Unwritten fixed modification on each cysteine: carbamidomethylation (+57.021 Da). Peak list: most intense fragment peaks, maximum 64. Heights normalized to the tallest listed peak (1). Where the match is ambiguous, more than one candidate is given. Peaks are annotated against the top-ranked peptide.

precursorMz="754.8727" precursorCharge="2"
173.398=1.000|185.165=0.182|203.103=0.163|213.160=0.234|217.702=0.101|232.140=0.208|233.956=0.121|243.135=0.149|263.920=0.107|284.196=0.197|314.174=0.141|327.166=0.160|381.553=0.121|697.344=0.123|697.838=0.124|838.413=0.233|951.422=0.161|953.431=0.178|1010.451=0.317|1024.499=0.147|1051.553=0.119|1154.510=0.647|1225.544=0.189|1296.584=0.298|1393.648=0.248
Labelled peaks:
ion	m/z
y2 +GR	232.140
y8	838.413
y9 +N(+0.98)	953.431
y10 +G	1010.451
y12 +GS	1154.510
y13 +A	1225.544
y14 +A	1296.584
b2 +VL	213.160
b3 +A	284.196
a2	185.165
Shortlist:
1) VLAAGSGN(+0.98)GADYSLGR	strong
Chemical formula: C63H101N19O24
Intensity explained: 47%
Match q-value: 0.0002
From protein: GDP-mannose-dependent alpha-(1-2)-phosphatidylinositol mannosyltransferase (pimA2, A0A0D8FXF3)
Protein positions: 37-52
Taxon: Ferrimicrobium acidiphilum
Residues the ladder does not order: V1-L2, G5-S6, G9-L14, G15-R16

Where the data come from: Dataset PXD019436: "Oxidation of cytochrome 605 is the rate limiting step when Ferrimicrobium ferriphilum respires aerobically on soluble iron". This one is from Ferrimicrobium acidiphilum DSM 19497. Sample details: run type: fraction series; strain: DSM 19497; material: cells; fraction: basic reverse phase fraction 07. The protein sample was treated with trypsin for digestion. Acquired on Orbitrap Fusion with HCD.